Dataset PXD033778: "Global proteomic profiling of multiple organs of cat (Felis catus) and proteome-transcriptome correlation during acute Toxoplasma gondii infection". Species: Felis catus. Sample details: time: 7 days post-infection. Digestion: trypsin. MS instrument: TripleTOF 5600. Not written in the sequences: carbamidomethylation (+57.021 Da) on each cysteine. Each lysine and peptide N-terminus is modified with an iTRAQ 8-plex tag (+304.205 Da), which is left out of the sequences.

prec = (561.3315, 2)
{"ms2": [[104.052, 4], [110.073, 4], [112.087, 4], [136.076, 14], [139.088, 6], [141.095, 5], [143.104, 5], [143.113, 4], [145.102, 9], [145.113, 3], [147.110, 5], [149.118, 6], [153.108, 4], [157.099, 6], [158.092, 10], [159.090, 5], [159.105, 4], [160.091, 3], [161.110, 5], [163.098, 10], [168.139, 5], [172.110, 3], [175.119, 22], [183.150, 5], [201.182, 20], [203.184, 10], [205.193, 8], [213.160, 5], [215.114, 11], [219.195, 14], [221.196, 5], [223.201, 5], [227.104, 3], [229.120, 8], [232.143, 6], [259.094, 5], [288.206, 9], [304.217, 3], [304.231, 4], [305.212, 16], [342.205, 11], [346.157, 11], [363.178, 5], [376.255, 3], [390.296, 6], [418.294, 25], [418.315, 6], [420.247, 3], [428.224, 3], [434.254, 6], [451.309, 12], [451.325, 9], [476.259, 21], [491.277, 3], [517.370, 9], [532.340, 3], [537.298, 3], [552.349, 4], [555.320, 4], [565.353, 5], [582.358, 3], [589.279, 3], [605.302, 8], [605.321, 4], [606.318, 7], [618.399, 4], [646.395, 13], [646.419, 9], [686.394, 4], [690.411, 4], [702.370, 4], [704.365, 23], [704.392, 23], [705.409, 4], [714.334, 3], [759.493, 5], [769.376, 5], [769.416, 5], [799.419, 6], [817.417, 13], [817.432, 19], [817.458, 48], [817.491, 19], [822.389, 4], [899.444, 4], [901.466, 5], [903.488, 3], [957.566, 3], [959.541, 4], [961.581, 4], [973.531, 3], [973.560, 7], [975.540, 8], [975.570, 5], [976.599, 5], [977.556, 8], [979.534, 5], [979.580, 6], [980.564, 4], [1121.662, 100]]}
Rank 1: IVELMGR (prob. 99%)
Formula: C42[13C]7H88N13[15N]O13S | Matched intensity: 35% | Bond coverage: 6 of 6
Assignments: 175.119: y1, 232.143: y2, 363.178: y3, 476.259: y4, 605.302: y5, 704.365: y6, 418.294: b1, 517.370: b2, 646.419: b3, 759.493: b4, 158.092: y1-NH3, 215.114: y2-NH3, 346.157: y3-NH3, 390.296: a1, 1121.662: precursor, 104.052: Imm-M, 112.087: Imm-R-NH3, 305.212: cleaved tag